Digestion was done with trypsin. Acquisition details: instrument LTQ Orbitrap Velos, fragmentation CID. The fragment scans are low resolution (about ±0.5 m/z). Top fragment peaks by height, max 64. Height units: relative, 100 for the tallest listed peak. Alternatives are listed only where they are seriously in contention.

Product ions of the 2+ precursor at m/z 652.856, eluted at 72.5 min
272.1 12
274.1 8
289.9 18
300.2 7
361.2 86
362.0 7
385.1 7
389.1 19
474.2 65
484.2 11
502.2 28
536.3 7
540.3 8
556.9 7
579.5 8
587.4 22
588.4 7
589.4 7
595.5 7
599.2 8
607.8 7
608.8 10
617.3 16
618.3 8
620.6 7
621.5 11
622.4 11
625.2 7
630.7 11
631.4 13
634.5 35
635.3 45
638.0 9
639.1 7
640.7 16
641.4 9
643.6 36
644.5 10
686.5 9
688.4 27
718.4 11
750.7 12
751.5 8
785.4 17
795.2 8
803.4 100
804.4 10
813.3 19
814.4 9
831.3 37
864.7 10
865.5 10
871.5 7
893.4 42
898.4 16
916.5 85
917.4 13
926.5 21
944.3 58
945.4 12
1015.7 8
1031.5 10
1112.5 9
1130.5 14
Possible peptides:
* SSDVLDTLISVR (99%)
Theoretical neutral mass: 1303.6983 Da
Share of listed intensity explained: 70%
Neutral mass: 1303.697 Da
Matched peaks: 272.1 = b3-H2O, 274.1 = y2, 289.9 = b3, 361.2 = y3, 362.0 = y3+i, 389.1 = b4, 474.2 = y4, 484.2 = b5-H2O, 502.2 = b5, 556.9 = y10-H2O²⁺, 587.4 = y5, 588.4 = y5+i, 599.2 = b6-H2O, 617.3 = b6, 618.3 = b6+i, 643.6 = prec-H2O²⁺, 688.4 = y6, 718.4 = b7, 785.4 = y7-H2O, 803.4 = y7, 804.4 = y7+i, 813.3 = b8-H2O, 814.4 = b8-H2O+i, 831.3 = b8, 898.4 = y8-H2O, 916.5 = y8, 917.4 = y8+i, 926.5 = b9-H2O, 944.3 = b9, 945.4 = b9+i, 1015.7 = y9, 1031.5 = b10, 1112.5 = b11-H2O or y10-H2O, 1130.5 = b11 or y10